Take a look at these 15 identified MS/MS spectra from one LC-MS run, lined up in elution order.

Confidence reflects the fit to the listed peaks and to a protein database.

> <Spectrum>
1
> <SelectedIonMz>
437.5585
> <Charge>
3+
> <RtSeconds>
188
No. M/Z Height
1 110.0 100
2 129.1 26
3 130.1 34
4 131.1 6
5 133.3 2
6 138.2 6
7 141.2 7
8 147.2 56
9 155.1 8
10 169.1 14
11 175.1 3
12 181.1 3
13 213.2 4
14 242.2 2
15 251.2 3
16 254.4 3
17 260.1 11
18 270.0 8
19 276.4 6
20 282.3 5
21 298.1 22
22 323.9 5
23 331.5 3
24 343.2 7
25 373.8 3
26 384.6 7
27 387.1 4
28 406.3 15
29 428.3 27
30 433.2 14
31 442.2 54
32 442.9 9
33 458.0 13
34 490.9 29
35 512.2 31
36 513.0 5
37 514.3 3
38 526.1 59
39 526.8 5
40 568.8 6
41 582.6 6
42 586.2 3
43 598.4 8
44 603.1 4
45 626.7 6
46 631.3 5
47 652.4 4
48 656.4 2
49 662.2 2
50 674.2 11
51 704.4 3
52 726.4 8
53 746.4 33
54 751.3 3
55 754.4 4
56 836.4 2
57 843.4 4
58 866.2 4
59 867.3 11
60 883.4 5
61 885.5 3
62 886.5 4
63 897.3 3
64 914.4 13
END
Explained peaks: 110.0 immonium H; 129.1 y1-H2O; 147.2 y1; 242.2 y2-H2O; 260.1 y2; 270.0 a2; 298.1 b2; 428.3 y4; 433.2 b7-H2O^2; 442.2 b7^2; 490.9 b8^2; 526.1 b9^2; 883.4 b7; 885.5 y8
Best candidate: HC[+57.0215]QSVRDPAIK (prob. 0.99)

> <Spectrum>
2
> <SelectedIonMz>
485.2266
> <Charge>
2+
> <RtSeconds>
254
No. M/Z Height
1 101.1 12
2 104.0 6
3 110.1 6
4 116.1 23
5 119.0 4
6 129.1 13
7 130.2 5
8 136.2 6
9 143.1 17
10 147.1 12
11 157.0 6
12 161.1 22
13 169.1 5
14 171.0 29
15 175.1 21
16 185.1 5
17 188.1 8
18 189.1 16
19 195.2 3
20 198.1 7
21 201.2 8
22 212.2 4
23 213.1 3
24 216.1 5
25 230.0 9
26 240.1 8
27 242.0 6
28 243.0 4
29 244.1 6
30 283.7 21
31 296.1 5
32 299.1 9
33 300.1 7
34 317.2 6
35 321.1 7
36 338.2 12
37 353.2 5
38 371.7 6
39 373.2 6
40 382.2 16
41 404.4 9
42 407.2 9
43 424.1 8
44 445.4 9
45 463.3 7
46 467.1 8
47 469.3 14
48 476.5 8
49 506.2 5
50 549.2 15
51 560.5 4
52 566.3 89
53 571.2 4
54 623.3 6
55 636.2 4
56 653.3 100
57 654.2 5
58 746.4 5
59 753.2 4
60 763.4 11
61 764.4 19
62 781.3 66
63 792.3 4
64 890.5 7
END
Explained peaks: 104.0 immonium M; 136.2 immonium Y; 157.0 y1-H2O; 161.1 a2; 171.0 b2-H2O; 175.1 y1; 189.1 b2; 283.7 y4^2; 299.1 b3-H2O; 317.2 b3; 321.1 y2-NH3; 338.2 y2; 382.2 y6-H2O^2; 469.3 y3; 476.5 precursor-H2O^2; 549.2 y4-NH3; 566.3 y4; 653.3 y5; 654.2 y5+i; 763.4 y6-H2O; 764.4 y6-NH3; 781.3 y6
Best candidate: STQSPMYR (prob. 0.99)

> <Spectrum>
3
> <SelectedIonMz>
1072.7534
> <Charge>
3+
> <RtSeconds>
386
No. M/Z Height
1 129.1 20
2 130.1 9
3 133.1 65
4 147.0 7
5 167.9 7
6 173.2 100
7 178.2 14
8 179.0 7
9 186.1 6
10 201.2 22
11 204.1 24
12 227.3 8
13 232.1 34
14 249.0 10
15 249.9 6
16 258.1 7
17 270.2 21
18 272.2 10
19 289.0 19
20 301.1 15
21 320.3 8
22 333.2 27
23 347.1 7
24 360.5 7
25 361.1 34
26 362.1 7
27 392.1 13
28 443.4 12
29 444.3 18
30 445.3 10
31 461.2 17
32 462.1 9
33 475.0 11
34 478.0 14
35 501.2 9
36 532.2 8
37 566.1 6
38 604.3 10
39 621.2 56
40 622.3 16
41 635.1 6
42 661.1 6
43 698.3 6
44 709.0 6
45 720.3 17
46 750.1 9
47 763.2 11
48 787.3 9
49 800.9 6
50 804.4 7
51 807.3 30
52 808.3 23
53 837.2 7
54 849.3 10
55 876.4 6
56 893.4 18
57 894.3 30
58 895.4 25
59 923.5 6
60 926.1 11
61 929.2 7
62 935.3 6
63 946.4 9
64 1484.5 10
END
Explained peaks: 129.1 y1-H2O; 147.0 y1; 173.2 a2; 201.2 b2; 258.1 y2-H2O; 333.2 y3; 360.5 y6^2; 361.1 b3; 362.1 b3+i; 444.3 y4-NH3; 461.2 y4; 621.2 y5; 622.3 y5+i; 720.3 y6; 807.3 y7; 876.4 y8-H2O; 894.3 y8; 929.2 y23^3
Best candidate: SLC[+57.0215]AC[+57.0215]SDDC[+57.0215]KDKGDC[+57.0215]C[+57.0215]INYSSVC[+57.0215]QGEK (prob. 0.90)

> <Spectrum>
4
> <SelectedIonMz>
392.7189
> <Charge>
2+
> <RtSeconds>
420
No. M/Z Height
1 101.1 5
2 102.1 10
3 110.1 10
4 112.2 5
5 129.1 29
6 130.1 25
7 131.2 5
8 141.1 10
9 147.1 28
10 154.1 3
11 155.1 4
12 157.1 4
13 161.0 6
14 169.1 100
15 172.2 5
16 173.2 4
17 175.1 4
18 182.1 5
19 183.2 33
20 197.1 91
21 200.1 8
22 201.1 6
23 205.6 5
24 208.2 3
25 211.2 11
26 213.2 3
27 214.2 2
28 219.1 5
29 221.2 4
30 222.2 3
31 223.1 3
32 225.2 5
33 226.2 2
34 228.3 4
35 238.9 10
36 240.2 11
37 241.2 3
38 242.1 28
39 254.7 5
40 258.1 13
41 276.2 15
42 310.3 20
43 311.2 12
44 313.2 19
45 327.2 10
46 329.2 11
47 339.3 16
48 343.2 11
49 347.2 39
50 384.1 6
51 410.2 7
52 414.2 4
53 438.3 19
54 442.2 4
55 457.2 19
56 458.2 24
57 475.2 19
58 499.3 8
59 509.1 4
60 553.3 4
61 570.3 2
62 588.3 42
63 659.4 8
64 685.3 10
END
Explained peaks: 157.1 y1-H2O; 169.1 a2; 175.1 y1; 197.1 b2; 310.3 b3; 329.2 y3-H2O; 343.2 y6^2; 347.2 y3; 410.2 a4; 438.3 b4; 457.2 y4-H2O; 458.2 y4-NH3; 475.2 y4; 553.3 b5; 570.3 y5-H2O; 588.3 y5; 685.3 y6
Best candidate: VPLQDGR (prob. 0.99)

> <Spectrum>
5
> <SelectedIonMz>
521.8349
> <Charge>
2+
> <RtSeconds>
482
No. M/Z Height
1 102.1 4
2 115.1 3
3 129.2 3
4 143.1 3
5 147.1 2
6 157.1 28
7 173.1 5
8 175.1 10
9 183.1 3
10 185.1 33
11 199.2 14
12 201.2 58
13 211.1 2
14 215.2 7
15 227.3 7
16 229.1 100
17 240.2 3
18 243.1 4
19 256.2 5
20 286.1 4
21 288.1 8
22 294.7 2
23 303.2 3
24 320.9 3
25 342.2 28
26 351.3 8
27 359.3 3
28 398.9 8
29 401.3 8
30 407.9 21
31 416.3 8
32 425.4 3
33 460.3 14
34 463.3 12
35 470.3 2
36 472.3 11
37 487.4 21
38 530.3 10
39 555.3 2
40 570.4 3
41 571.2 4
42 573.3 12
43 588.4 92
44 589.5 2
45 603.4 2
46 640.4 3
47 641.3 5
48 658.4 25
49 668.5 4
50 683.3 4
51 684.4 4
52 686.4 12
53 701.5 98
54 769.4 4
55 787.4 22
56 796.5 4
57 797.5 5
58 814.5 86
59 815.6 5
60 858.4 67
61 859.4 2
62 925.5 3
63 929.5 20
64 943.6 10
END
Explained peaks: 157.1 y1-H2O; 175.1 y1; 201.2 a2; 211.1 b2-H2O; 229.1 b2; 288.1 y2; 342.2 b3; 351.3 y6^2; 359.3 y3; 407.9 y7^2; 470.3 b4; 472.3 y4; 555.3 y5-H2O; 571.2 b5; 573.3 y5; 684.4 b6; 701.5 y6; 796.5 y7-H2O; 797.5 y7-NH3; 814.5 y7; 815.6 y7+i; 929.5 y8
Best candidate: LDLKTIALR (prob. 0.99)

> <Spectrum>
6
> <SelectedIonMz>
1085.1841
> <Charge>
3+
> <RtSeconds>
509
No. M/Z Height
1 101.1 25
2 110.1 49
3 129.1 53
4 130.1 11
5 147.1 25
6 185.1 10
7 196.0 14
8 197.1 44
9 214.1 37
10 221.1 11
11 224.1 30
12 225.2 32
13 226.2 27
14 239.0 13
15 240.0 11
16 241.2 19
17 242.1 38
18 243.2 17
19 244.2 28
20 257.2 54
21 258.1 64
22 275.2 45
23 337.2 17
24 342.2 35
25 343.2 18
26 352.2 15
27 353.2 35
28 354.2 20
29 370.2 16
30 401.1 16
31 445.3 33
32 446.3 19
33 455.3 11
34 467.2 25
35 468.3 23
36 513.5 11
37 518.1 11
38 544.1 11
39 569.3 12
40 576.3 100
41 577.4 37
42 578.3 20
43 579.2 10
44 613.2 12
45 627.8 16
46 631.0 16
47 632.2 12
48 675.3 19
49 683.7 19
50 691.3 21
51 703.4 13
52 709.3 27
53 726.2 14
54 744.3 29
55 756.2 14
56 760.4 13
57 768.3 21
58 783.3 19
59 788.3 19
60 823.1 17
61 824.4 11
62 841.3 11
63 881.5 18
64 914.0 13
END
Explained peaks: 101.1 a1; 110.1 immonium H; 129.1 y1-H2O; 147.1 y1; 214.1 a2; 242.1 b2; 257.2 y2-H2O; 275.2 y2; 342.2 a3; 352.2 b3-H2O; 353.2 b3-NH3; 370.2 b3; 445.3 y4; 576.3 y5; 577.4 y5+i; 675.3 y6
Best candidate: QLQDKLNESDEQHQENEGTNQLVMGIQK (prob. 0.90)

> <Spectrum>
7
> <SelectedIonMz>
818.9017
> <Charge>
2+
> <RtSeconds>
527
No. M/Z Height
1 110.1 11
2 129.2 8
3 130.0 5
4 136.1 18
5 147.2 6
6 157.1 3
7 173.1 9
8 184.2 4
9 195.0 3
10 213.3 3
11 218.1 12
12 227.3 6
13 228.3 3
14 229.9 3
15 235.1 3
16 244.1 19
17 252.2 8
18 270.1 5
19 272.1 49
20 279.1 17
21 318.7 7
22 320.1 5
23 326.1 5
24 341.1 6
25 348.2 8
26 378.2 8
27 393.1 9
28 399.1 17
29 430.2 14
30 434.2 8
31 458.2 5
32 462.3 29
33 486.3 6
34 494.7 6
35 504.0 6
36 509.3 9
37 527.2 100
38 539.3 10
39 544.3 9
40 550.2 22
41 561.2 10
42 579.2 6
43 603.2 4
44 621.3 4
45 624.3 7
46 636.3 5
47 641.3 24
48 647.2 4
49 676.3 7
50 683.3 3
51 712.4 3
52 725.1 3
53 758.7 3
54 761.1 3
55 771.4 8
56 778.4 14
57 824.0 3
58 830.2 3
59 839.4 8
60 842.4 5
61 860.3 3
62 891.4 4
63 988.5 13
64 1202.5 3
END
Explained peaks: 110.1 immonium H; 136.1 immonium Y; 147.2 y1; 173.1 b2; 218.1 y2; 244.1 a3; 272.1 b3; 430.2 y4; 494.7 y9^2; 509.3 y5-H2O; 527.2 y5; 544.3 y10^2; 550.2 b5; 621.3 a6; 624.3 y6-NH3; 641.3 y6; 683.3 y12^2; 778.4 y7; 891.4 y8; 988.5 y9; 1202.5 y11
Best candidate: DGVYDVPLHNPPDAK (prob. 0.99)

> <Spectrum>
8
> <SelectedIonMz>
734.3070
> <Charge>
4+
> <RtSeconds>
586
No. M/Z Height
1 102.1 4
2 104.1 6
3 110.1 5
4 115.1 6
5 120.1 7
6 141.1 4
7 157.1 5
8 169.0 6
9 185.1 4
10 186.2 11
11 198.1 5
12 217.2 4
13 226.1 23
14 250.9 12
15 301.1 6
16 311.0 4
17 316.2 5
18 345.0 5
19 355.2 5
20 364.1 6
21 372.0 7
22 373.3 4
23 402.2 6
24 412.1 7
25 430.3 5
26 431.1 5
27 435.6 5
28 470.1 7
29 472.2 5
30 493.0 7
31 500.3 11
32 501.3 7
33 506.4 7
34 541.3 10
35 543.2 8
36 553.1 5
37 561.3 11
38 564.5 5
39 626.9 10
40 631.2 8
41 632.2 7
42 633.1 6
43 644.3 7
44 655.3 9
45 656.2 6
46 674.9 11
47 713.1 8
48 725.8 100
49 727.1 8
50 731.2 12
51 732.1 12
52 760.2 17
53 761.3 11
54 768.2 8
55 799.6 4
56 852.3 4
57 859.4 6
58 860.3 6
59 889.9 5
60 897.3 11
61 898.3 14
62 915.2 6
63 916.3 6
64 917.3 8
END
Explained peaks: 104.1 immonium M; 110.1 immonium H; 120.1 immonium F; 157.1 y1-H2O; 250.9 y4^2; 500.3 y4; 561.3 y9^2; 626.9 y10^2; 631.2 y5; 644.3 b6; 713.1 b7-H2O; 725.8 b20^3; 731.2 b7; 760.2 y6; 761.3 y6+i; 859.4 y7; 897.3 b9-H2O
Best candidate: GSSHC[+57.0215]DSPSPQEDGQIMFDVEMHTSR (prob. 0.90)

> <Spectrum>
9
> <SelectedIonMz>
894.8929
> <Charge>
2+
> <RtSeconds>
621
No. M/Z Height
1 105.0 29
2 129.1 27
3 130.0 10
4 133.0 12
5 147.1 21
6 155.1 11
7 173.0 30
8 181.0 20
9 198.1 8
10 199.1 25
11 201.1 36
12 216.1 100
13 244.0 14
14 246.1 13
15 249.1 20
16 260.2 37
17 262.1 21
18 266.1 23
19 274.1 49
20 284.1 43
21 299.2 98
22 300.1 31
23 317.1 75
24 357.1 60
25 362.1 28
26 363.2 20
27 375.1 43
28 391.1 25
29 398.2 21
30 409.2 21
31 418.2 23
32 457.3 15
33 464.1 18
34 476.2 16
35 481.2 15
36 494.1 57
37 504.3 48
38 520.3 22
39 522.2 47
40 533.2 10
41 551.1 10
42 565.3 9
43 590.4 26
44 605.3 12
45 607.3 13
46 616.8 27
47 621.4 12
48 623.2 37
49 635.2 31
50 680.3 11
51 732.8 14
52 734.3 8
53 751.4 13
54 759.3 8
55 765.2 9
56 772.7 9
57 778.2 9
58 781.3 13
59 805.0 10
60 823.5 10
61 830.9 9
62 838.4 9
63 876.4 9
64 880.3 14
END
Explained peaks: 129.1 y1-H2O; 147.1 y1; 198.1 b2-H2O; 199.1 b2-NH3; 216.1 b2; 244.0 y2-H2O; 262.1 y2; 299.2 b3-H2O; 317.1 b3; 398.2 b4-H2O; 476.2 y4-H2O; 494.1 y4; 623.2 y5; 734.3 y6-NH3; 751.4 y6
Best candidate: SQTVTVDFC[+57.0215]QEMTDK (prob. 0.99)

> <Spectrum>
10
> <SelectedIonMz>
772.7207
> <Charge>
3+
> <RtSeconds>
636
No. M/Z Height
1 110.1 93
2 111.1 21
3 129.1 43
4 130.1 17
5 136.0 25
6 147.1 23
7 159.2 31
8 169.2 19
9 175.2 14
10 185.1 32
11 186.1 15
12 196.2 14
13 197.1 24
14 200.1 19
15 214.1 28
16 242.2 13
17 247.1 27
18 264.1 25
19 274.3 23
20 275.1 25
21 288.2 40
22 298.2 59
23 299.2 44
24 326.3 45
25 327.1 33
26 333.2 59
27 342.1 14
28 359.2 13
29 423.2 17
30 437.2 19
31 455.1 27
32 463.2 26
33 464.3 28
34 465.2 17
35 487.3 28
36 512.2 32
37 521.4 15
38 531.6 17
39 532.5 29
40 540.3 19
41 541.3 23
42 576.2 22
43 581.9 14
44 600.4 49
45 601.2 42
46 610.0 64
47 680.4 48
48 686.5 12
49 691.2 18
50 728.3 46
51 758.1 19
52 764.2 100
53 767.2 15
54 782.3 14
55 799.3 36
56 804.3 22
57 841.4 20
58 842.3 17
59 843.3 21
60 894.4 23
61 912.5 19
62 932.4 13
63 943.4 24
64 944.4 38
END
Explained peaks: 129.1 y1-H2O; 147.1 y1; 159.2 immonium W; 200.1 b2; 333.2 y2; 521.4 b9^2; 576.2 y4; 581.9 y9^2; 691.2 y5; 728.3 b6; 782.3 b7-NH3; 799.3 b7; 804.3 y6; 894.4 b8-H2O; 912.5 b8; 932.4 y7
Best candidate: QAQREDALELTEKLDQDWK (prob. 0.99)

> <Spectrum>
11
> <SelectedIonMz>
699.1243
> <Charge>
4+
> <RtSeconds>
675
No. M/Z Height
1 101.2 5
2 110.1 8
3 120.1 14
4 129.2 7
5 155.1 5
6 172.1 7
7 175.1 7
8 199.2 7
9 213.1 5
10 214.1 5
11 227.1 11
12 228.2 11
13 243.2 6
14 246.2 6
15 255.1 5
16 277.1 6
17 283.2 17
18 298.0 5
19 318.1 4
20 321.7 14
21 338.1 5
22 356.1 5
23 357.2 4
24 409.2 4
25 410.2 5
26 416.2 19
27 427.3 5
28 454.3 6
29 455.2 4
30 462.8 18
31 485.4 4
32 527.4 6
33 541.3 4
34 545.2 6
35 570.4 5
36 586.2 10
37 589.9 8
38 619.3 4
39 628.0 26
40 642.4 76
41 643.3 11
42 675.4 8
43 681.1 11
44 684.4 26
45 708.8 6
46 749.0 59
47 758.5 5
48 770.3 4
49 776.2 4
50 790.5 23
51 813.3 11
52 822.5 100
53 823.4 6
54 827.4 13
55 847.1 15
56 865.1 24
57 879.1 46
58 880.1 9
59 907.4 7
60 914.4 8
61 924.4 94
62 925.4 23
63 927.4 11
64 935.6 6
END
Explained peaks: 175.1 y1; 246.2 y2; 321.7 y6^2; 356.1 b3; 416.2 y4; 462.8 y9^2; 485.4 b8^2; 545.2 y5; 628.0 b11^2; 642.4 y6; 643.3 y6+i; 684.4 b12^2; 749.0 b13^2; 813.3 b7 or b14-H2O^2; 822.5 b14^2; 827.4 y8; 879.1 b15^2; 907.4 y9-NH3; 924.4 y9; 925.4 y9+i; 935.6 b16^2
Best candidate: KVQQELSRPGMLEM[+15.9949]LLPGQPEAVAR (prob. 0.98)

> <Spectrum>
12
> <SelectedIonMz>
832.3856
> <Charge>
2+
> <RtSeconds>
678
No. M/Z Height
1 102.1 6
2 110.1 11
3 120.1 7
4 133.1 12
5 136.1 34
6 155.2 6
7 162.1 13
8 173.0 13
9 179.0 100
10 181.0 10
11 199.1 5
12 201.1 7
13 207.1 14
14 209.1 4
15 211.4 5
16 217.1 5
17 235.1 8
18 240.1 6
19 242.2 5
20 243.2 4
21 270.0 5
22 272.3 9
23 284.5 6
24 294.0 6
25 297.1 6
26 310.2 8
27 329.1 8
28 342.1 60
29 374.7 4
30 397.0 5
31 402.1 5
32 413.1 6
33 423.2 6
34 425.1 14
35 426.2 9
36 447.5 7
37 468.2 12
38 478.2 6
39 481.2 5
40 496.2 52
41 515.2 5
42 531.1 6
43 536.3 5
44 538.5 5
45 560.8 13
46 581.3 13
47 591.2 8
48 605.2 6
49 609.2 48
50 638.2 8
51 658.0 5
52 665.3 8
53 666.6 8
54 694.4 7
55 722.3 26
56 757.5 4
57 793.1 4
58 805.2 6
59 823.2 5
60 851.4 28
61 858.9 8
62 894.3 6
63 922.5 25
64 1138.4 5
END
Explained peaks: 110.1 immonium H; 136.1 immonium Y; 179.0 y1; 270.0 b3-H2O; 342.1 y2; 413.1 y3; 425.1 b4; 468.2 a5; 478.2 b5-H2O; 496.2 b5; 560.8 b11-H2O^2; 581.3 a6; 591.2 b6-H2O; 609.2 b6; 694.4 a7; 722.3 b7; 851.4 b8; 922.5 b9; 1138.4 b11
Best candidate: GETHAILEAESIAYC[+57.0215] (prob. 0.99)

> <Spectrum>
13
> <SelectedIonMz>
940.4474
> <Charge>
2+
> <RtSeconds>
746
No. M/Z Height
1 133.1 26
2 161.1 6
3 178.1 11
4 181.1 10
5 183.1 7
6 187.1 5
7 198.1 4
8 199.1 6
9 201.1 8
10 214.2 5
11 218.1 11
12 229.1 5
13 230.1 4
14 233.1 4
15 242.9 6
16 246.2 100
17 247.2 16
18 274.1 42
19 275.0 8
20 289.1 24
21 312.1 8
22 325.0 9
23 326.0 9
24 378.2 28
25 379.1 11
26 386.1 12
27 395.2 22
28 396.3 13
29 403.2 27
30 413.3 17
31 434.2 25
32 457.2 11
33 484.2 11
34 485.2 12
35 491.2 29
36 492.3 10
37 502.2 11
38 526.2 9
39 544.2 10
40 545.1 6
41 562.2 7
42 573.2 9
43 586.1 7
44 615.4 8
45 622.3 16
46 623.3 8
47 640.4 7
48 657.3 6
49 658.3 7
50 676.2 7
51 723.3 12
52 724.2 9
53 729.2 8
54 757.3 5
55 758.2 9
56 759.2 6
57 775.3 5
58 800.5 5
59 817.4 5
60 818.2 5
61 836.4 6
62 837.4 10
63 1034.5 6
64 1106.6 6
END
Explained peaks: 133.1 a1; 201.1 y2-NH3; 218.1 y2; 246.2 a2; 274.1 b2; 378.2 y3; 434.2 b3; 491.2 y4; 492.3 y4+i; 544.2 b4-H2O; 562.2 b4; 622.3 y5; 623.3 y5+i; 658.3 b5-H2O; 676.2 b5; 723.3 y6; 757.3 b6-H2O; 758.2 b6-NH3; 775.3 b6; 836.4 y7; 1034.5 y9
Best candidate: C[+57.0215]IC[+57.0215]QNVAPTLTMLC[+57.0215]AK (prob. 0.99)

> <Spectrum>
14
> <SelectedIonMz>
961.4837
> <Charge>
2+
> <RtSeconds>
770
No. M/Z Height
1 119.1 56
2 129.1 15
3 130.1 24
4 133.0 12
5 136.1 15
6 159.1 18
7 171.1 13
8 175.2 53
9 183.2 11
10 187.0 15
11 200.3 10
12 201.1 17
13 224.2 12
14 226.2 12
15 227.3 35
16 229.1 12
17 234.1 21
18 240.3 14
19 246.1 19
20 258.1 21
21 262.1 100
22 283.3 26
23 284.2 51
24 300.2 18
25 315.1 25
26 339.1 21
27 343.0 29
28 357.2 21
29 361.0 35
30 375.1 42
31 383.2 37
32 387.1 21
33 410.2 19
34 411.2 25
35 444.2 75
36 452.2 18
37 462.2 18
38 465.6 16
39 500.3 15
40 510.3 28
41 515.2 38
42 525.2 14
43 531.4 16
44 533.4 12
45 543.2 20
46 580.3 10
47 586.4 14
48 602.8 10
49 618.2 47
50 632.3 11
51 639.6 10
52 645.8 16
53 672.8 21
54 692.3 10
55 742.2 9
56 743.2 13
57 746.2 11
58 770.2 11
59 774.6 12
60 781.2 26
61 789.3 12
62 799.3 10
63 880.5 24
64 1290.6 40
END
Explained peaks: 136.1 immonium Y; 159.1 immonium W; 175.2 y1; 234.1 a2; 262.1 b2; 357.2 b3-H2O; 361.0 y2; 375.1 b3; 444.2 b4-H2O; 462.2 b4; 531.4 y4; 543.2 b5-H2O; 618.2 y5; 632.3 b6; 645.8 y11^2; 774.6 y14^2; 781.2 y6; 880.5 y7; 1290.6 y11
Best candidate: TC[+57.0215]LSVAPGQQVYSGLWR (prob. 0.99)

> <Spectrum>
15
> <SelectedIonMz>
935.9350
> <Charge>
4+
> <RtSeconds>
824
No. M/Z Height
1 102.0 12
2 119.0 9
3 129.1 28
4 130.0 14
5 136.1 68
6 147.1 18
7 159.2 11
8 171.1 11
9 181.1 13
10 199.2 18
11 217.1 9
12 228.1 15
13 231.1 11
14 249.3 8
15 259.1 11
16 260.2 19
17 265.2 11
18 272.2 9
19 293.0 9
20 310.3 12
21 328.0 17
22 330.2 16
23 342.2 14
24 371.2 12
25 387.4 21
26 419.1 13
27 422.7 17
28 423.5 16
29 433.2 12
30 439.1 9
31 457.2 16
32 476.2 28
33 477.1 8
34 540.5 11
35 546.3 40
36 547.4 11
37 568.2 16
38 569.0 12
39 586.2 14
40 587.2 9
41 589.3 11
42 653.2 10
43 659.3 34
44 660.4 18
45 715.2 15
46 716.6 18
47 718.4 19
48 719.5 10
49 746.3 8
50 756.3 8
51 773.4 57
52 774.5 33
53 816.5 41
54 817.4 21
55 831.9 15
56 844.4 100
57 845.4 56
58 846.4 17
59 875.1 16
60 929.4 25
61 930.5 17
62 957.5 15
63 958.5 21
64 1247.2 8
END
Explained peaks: 129.1 y1-H2O; 136.1 immonium Y; 147.1 y1; 159.2 b2; 260.2 y2; 310.3 y5^2; 875.1 b15^2
Best candidate: SADSMIKFYTC[+57.0215]FPISMDGNQLSISMAPENMNLK (prob. 0.90)

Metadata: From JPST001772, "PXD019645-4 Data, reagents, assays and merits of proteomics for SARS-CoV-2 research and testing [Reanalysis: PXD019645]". Proteins were digested with trypsin. The data come from Orbitrap Fusion Lumos. Fragments were measured at unit resolution, so match them within 0.5 m/z.